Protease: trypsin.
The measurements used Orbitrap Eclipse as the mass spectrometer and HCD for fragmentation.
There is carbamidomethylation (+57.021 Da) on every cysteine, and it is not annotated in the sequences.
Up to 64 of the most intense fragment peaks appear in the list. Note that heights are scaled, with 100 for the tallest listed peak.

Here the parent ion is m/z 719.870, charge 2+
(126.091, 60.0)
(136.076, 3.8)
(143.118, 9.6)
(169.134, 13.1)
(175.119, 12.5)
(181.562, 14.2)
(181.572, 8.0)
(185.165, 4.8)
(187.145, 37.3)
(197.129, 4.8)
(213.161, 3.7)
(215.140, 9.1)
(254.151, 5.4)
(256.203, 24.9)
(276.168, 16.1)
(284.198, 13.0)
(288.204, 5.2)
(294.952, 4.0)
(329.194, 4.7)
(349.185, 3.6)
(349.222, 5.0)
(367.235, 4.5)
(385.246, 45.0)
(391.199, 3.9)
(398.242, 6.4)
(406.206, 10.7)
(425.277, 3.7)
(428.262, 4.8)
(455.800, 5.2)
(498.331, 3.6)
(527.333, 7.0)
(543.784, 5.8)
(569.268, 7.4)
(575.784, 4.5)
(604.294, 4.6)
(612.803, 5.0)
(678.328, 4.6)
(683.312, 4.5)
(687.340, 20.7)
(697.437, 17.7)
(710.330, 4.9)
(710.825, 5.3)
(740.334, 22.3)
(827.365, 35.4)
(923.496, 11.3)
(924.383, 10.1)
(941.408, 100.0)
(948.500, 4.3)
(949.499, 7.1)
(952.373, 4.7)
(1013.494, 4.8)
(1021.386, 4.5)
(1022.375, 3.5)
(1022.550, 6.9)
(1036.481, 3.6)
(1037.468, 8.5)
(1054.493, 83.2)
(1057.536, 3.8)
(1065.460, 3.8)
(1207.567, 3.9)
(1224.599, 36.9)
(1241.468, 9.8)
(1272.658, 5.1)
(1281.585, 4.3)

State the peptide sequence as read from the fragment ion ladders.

With m/z 719.870 and charge 2+, the precursor has a neutral mass of 1437.725 Da.

y series from the C-terminal end, starting value H2O + H+ (19.018):
y1 175.119: +156.101 = R
y3 349.185: +174.066 = a mass that would fit S + S
y4 406.206: +57.021 = G
y5 569.268: +163.062 = Y
y6 683.312: +114.044 = N
y7 740.334: +57.022 = G
y8 827.365: +87.031 = S
y9 941.408: +114.043 = N
y10 1054.493: +113.085 = L/I
y? 1224.599: +170.106 = a gap that may be A + V, or G + L/I (this step gives no order)
From the final y ion to the whole peptide (MH+): 214.13 = a gap that may be L/I + T (this step gives no order)

Series: b; read from: N-terminus; start: a proton (1.007):
b2 215.140: +214.133 = a gap that may be L/I + T (this step gives no order)
b? 385.246: +170.106 = a gap that may be A + V, or G + L/I (this step gives no order)
b? 498.331: +113.085 = L/I

Result: {214.133}{170.106}LNSGNYG{174.066}R, incomplete where a mass is shown. Each L may be isoleucine.

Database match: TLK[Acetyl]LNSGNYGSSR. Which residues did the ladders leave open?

214.133: TL, 214.132 by calculation
170.106: K[Acetyl], 170.106 by calculation
174.066: SS, 174.064 by calculation
Its calculated mass is 1437.721 Da, and the precursor gives 1437.725.

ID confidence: firm
Ion assignments: 126.091: imm. K(ac)-NH3, 136.076: imm. Y, 143.118: imm. K(ac), 175.119: y1, 187.145: a2, 197.129: b2-H2O, 215.140: b2, 256.203: internal LK[Acetyl]-CO, 284.198: internal LK[Acetyl], 349.185: y3, 367.235: b3-H2O, 385.246: b3, 398.242: internal K[Acetyl]LN, 406.206: y4, 498.331: b4, 569.268: y5, 604.294: y11-NH3++, 612.803: y11++, 683.312: y6, 740.334: y7, 827.365: y8, 924.383: y9-NH3, 941.408: y9, 1036.481: y10-H2O, 1037.468: y10-NH3, 1054.493: y10, 1207.567: y11-NH3, 1224.599: y11